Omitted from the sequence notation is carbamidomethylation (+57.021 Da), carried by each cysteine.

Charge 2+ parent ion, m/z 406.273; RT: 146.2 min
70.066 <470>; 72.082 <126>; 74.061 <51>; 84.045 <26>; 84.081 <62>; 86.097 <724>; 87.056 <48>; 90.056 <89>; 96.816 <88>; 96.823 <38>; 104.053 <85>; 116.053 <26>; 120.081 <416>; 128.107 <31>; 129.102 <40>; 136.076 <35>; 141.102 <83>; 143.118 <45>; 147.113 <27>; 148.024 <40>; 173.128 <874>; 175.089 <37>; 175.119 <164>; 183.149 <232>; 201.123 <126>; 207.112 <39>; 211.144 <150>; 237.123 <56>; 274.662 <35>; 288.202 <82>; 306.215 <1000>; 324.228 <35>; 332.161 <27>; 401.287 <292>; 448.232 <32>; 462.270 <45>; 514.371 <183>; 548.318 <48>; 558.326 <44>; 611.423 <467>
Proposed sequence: SIPLLLR 0.98
Mods: none; Calculated monoisotopic mass: 810.5327 Da; Matched intensity: 74%; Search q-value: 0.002; Measured neutral mass: 810.531 Da
Fragment matches:
mz,ion
175.119,y1
288.202,y2
401.287,y3
514.371,y4
611.423,y5
306.215,y5²⁺
201.123,b2
173.128,a2
183.149,internal IP-CO
211.144,internal IP
324.228,internal IPL
70.066,P immonium
86.097,L/I immonium

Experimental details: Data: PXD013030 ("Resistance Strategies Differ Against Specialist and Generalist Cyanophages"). Experimental condition: organism: Synechococcus; treatment: uninfected. Proteins were subjected to digestion with trypsin. The spectra come from Q Exactive, and fragmentation was by HCD.